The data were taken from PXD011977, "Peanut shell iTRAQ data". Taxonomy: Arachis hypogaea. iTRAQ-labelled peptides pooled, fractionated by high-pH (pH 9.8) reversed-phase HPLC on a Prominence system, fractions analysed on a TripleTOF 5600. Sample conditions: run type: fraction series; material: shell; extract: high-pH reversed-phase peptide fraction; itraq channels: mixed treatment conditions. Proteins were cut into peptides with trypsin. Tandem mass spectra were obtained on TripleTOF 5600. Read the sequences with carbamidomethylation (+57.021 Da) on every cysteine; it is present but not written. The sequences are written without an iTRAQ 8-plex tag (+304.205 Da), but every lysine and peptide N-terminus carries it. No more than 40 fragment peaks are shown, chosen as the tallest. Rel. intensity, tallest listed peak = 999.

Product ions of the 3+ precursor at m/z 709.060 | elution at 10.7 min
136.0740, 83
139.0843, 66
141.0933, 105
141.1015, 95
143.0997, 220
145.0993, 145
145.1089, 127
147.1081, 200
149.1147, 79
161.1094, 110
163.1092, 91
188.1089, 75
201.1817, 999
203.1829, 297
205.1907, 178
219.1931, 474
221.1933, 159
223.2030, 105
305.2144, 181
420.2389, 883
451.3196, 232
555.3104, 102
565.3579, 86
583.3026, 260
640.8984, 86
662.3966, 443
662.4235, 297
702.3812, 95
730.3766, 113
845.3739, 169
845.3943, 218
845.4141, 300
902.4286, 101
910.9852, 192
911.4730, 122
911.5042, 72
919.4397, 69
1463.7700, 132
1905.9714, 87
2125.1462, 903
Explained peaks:
451.3196: y1 +K
565.3579: y2 +N
662.4235: y3 +P
640.8984: y6^2 +GKE
420.2389: b1 +D
583.3026: b2 +Y
730.3766: b3 +F
845.3943: b4 +D
902.4286: b5 +G
1463.7700: b7 +KE
555.3104: a2
702.3812: a3
136.0740: Imm-Y
305.2144: tag ion
Candidate: DYFDGKEPNK
Assignment confidence: confident
Close rivals: none close
Modifications: only the fixed ones | Calculated mass: 2124.1619 Da | Explained intensity: 33% | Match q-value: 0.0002 | Measured neutral mass: 2124.158 Da